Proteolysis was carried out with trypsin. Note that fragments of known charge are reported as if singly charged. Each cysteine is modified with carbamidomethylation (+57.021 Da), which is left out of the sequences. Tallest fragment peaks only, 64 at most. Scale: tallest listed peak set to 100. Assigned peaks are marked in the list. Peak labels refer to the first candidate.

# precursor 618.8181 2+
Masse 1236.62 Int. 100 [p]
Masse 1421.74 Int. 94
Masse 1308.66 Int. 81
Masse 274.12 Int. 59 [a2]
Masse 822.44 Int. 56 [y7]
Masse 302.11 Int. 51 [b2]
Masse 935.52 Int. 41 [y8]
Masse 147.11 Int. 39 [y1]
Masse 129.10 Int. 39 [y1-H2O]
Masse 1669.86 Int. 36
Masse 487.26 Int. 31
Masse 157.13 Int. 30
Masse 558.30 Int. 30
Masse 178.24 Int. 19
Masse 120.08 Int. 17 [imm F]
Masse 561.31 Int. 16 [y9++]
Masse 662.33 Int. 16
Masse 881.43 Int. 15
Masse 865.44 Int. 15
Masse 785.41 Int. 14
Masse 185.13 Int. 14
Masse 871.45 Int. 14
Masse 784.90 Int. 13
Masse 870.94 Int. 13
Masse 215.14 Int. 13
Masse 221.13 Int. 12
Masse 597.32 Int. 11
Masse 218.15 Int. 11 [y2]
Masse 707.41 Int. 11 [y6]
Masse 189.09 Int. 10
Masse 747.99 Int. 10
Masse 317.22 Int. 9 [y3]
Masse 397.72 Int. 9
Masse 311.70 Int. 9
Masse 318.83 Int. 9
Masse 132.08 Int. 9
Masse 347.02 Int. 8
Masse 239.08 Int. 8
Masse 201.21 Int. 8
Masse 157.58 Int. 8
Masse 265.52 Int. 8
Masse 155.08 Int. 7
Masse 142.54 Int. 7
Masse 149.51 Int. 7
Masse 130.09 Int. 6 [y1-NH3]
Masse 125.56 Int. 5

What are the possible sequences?
DWLDKFDVAK, high, 99%